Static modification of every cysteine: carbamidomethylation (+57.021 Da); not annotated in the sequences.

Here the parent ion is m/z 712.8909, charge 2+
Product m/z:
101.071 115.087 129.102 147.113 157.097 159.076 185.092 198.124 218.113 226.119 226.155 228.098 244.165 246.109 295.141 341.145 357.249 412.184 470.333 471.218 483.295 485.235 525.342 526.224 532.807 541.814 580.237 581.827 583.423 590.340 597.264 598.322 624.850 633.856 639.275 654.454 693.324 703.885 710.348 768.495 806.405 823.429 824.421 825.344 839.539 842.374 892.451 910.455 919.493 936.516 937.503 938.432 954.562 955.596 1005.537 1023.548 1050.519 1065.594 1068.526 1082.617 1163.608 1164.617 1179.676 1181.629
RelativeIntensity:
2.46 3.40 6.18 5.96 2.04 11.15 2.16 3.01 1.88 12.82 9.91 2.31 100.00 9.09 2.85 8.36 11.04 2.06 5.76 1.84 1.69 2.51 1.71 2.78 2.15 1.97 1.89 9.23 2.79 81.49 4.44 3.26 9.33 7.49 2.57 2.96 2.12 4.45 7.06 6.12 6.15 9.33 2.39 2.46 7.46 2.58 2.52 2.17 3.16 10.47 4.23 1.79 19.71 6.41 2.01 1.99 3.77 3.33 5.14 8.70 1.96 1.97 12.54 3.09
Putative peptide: TGSPQDANAILIPK
Reliability: very high
Modifications: none; Elemental formula: C62H105N17O21; Monoisotopic mass: 1423.7671 Da; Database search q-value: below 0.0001; Observed mass: 1423.767 Da; Order not fixed by the main ion series: T1-G2
Fragment annotation: y1 at 147.113, y2 at 244.165, y3 at 357.249, y4 at 470.333, y5 at 583.423, y6 at 654.454, y7 at 768.495, y8 at 839.539, y9 at 954.562, y10 at 1082.617, y10++ at 541.814, y11 at 1179.676, y11++ at 590.340, y12++ at 633.856, b2 at 159.076, b3 at 246.109, b5 at 471.218, b11 at 1068.526, y1-H2O at 129.102, y2-H2O at 226.155, y10-NH3 at 1065.594, y10-H2O++ at 532.807, y11-NH3++ at 581.827, y12-H2O++ at 624.850, b3-H2O at 228.098, b7-H2O at 639.275, b9-NH3 at 825.344, b11-H2O at 1050.519, b12-H2O at 1163.608, a3 at 218.113, precursor-H2O++ at 703.885, int. SP-CO at 157.097, int. SP at 185.092, int. PQ-CO at 198.124, int. PQ at 226.119, int. PQD at 341.145, int. PQDA at 412.184, int. PQDAN at 526.224, int. PQDANA at 597.264, Imm-Q at 101.071, b12-H2O M+1 at 1164.617

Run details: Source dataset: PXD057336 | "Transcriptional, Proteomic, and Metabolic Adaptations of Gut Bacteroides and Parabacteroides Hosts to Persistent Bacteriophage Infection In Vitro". Proteins were subjected to digestion with trypsin. Setup: Orbitrap Exploris 480, HCD.